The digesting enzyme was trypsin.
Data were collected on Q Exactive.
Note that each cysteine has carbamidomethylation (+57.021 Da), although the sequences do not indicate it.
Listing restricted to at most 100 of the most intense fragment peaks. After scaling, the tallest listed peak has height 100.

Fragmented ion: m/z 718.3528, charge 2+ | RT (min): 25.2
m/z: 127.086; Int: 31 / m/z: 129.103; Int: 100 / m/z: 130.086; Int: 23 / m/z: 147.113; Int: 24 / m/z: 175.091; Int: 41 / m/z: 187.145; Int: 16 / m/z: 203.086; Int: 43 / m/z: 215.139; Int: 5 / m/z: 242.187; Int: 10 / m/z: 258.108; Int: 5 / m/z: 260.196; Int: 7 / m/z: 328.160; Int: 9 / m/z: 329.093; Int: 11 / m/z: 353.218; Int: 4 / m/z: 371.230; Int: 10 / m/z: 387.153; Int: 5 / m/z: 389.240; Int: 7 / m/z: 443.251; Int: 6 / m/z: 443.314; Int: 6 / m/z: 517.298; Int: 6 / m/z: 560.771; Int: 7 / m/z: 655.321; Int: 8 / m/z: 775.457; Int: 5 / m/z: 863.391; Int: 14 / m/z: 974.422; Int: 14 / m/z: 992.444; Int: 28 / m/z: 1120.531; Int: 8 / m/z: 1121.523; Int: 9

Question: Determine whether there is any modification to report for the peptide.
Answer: No.

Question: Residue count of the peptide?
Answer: 12 residues.

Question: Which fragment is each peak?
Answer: 147.113 is y1 +K, 260.196 is y2 +I, 389.240 is y3 +E, 517.298 is y4 +Q, 863.391 is y7 +GCE, 992.444 is y8 +E, 1120.531 is y9 +K, 560.771 is y9²⁺, 203.086 is b2 +AM, 129.103 is y1-H2O, 130.086 is y1-NH3, 242.187 is y2-H2O, 371.230 is y3-H2O, 974.422 is y8-H2O, 175.091 is a2, 258.108 is internal EQ, 387.153 is internal EQE

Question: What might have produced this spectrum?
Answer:
1. AMIKEGCEQEIK, probability 0.99

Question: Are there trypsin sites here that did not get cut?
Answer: No cut occurred after K4, so the count is 1.